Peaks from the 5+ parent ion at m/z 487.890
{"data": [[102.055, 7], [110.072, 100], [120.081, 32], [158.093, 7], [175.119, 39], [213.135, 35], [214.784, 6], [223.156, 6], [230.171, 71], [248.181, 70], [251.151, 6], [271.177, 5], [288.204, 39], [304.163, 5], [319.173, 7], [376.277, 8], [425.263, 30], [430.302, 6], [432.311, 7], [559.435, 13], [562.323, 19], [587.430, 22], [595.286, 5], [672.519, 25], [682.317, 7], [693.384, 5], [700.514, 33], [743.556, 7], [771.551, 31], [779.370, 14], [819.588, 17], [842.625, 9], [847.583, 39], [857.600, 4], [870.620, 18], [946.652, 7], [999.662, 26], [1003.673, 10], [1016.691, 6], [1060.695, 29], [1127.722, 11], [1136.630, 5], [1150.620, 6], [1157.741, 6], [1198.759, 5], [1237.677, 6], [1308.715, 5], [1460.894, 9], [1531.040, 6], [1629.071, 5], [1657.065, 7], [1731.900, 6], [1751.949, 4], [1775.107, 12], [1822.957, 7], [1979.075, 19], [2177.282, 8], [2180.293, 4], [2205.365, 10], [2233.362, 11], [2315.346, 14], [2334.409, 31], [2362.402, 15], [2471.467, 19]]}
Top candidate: [TMT6plex]-AIK[TMT6plex]VEQATK[TMT6plex]PSFESGR
Probability: 99%
Not ruled out: none
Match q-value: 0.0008; Protein: RNA-binding motif protein, X chromosome (RBMX, P38159); Organism: Homo sapiens
Fragment annotation:
tag ion: 230.171
y1+: 175.119
imm F: 120.081
b3+: 771.551
b5+: 999.662
b4+: 870.620
y7+: 779.370
b6+: 1127.722
a4+: 842.625
y3+: 319.173
y1-NH3+: 158.093
a3+: 743.556
b9+: 1657.065
y6+: 682.317
imm E: 102.055
y9+: 1237.677
b7+: 1198.759
y8+: 1136.630
a9+: 1629.071
y10+: 1308.715
y5+: 595.286

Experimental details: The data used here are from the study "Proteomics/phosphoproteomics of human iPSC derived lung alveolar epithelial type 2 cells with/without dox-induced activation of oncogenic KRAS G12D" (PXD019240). Sample source (organism): Homo sapiens. Conditions of this sample: strain: iPSC line with NKX2-1 GFP and SFTPC tdTomato reporters; material: iPSC-derived alveolar epithelial type 2 cells; genotype: doxycycline-inducible KRAS G12D in AAVS1; extract: whole proteome; tmt mix: doxycycline vs vehicle. Digestion was done with trypsin. The measurements were made on Q Exactive HF-X. Fragment peaks have been charge-reduced to 1+ wherever their charge could be determined.